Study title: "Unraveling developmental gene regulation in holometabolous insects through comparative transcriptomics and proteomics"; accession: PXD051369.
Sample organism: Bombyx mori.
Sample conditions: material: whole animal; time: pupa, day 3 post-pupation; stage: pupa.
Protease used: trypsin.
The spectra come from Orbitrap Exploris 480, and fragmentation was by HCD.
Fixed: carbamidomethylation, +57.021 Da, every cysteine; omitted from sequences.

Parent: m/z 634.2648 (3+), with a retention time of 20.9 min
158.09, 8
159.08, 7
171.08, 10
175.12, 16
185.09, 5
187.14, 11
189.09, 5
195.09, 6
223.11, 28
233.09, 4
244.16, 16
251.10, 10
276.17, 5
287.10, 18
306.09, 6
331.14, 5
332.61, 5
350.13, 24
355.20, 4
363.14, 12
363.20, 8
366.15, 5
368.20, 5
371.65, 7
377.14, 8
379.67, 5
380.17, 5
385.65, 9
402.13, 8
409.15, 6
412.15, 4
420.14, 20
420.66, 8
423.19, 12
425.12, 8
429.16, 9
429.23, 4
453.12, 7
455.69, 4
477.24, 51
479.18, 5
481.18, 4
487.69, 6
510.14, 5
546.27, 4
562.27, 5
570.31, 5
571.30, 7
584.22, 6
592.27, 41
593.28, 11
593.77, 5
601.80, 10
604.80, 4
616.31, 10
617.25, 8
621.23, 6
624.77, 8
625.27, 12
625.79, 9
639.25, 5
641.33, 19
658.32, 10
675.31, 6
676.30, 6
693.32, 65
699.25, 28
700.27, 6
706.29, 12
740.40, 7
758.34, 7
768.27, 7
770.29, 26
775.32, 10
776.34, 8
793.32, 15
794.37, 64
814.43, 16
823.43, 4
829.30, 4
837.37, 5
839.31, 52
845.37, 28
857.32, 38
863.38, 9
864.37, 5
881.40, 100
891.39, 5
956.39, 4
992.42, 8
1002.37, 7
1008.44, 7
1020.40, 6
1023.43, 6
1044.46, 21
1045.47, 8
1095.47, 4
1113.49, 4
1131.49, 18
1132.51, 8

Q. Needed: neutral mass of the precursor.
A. Using (m/z − 1.00728) × 3, the mass is 1899.773 Da.

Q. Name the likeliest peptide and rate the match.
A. AM(ox)HGGNDASYSTTDNSTR
Conf.: high, 99%

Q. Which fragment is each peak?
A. y1-NH3 = 158.09, int AS = 159.08, int ST-H2O = 171.08, y1 = 175.12, int ST = 189.09, int HG = 195.09, int SY-CO = 223.11, int SY-H2O = 233.09, int SY = 251.10, y2 = 276.17, int GND = 287.10, b7++ = 350.13, y3 = 363.20, int HGGN = 366.15, b8-NH3++ = 377.14, b8++ = 385.65, b9-NH3++ = 420.66, b9++ = 429.16, y4 = 477.24, b6 = 584.22, y5 = 592.27, y6-H2O = 675.31, y6-NH3 = 676.30, y6 = 693.32, b7 = 699.25, b8-CH4SO = 706.29, b8 = 770.29, y7-H2O = 776.34, b9-CH4SO = 793.32, y7 = 794.37, b9-H2O = 839.31, b9 = 857.32, y8-H2O = 863.38, y8-NH3 = 864.37, y8 = 881.40, b10-CH4SO = 956.39, b10-H2O = 1002.37, b10 = 1020.40, y9 = 1044.46, y10-H2O = 1113.49, y10 = 1131.49
Further peaks fit a co-eluting peptide: NAGHM(ox)VPGDQPK, 2+, precursor 633.80. Ions: y2 = 244.16, b4 = 380.17, y6 = 641.33, y7 = 740.40, b10 = 1023.43